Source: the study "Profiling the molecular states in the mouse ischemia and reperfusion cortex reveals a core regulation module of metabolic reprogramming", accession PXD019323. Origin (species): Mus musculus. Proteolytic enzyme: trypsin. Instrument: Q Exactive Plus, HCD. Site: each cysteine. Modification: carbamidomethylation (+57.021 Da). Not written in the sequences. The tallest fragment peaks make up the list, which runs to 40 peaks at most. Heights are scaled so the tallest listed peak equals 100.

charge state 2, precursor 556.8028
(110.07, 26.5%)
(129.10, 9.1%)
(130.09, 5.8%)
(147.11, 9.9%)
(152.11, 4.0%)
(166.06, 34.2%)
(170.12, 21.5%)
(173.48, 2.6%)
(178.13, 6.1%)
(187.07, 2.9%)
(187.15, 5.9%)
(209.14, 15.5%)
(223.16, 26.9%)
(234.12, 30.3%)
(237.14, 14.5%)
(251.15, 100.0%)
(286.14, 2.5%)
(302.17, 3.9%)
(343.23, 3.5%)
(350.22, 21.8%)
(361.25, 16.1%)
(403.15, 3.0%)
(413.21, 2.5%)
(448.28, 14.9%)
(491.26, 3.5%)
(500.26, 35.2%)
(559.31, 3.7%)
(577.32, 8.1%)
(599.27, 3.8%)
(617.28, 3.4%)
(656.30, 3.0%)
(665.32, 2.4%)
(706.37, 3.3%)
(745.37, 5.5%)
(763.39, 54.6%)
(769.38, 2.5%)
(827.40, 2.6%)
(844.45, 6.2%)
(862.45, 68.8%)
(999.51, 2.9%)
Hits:
  LHVGEESK(hib)K, fairly confident, 90%
Mods: hydroxyisobutyrylation on K8; Elemental formula: C48H81N13O17; Error: +3.3 ppm; Backbone bonds with an ion: 8 of 8; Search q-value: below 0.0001; From protein: Phosphatidylinositol 5-phosphate 4-kinase type-2 beta (Pip4k2b, Q80XI4); Location: 250-258; Species: Mus musculus; Order taken from the database: none
Peak labels:
(110.07, 26.5%) <imm. H>
(129.10, 9.1%) <y1-H2O>
(130.09, 5.8%) <y1-NH3>
(147.11, 9.9%) <y1>
(152.11, 4.0%) <unknown>
(166.06, 34.2%) <unknown>
(170.12, 21.5%) <unknown>
(173.48, 2.6%) <unknown>
(178.13, 6.1%) <unknown>
(187.07, 2.9%) <int(GE)>
(187.15, 5.9%) <unknown>
(209.14, 15.5%) <int(HV-CO)>
(223.16, 26.9%) <a2>
(234.12, 30.3%) <unknown>
(237.14, 14.5%) <int(HV)>
(251.15, 100.0%) <b2>
(286.14, 2.5%) <int(VGE)>
(302.17, 3.9%) <int(SK(hib))>
(343.23, 3.5%) <y2-H2O>
(350.22, 21.8%) <b3>
(361.25, 16.1%) <y2>
(403.15, 3.0%) <int(GEES)>
(413.21, 2.5%) <unknown>
(448.28, 14.9%) <y3>
(491.26, 3.5%) <y8-H2O²⁺>
(500.26, 35.2%) <y8²⁺>
(559.31, 3.7%) <y4-H2O>
(577.32, 8.1%) <y4>
(599.27, 3.8%) <unknown>
(617.28, 3.4%) <unknown>
(656.30, 3.0%) <unknown>
(665.32, 2.4%) <b6>
(706.37, 3.3%) <y5>
(745.37, 5.5%) <y6-H2O>
(763.39, 54.6%) <y6>
(769.38, 2.5%) <unknown>
(827.40, 2.6%) <unknown>
(844.45, 6.2%) <y7-H2O>
(862.45, 68.8%) <y7>
(999.51, 2.9%) <y8>